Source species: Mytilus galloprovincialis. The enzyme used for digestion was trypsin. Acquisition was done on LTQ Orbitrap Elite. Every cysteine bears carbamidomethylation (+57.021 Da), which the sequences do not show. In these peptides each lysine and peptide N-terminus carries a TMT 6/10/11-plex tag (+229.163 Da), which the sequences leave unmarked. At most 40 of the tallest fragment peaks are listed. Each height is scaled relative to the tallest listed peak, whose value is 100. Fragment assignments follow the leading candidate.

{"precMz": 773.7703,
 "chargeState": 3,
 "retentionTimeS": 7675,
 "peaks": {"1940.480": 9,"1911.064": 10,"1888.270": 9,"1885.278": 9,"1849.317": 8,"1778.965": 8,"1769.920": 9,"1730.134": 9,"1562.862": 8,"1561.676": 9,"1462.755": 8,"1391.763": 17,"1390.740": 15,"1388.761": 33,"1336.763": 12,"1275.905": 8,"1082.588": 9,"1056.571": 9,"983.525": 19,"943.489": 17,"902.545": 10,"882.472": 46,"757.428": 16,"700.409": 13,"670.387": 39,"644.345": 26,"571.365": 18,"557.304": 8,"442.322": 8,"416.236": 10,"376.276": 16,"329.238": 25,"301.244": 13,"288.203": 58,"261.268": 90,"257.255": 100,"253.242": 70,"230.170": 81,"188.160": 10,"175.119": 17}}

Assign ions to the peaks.
| m/z | ion |
|---|---|
| 175.119 | y1 |
| 230.170 | tag ion |
| 288.203 | y2 |
| 301.244 | a1 |
| 329.238 | b1 |
| 442.322 | b2 |
| 557.304 | y5 |
| 571.365 | b3 |
| 670.387 | y6 |
| 700.409 | b4 |
| 757.428 | b5 |
| 882.472 | y8 |
| 983.525 | b7 |
| 1562.862 | y12 |

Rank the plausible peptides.
VIEEGPEPKPDLPGDLR
Certainty: 0.99
Could also be: -

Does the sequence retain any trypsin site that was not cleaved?
No missed cleavages.

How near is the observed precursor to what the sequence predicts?
Using the theoretical m/z of 773.7702, one obtains an error of +0.1 ppm.

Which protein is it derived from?
Intron-binding protein aquarius (MGAL_10B051252, A0A8B6FNS3), residues 601 to 617.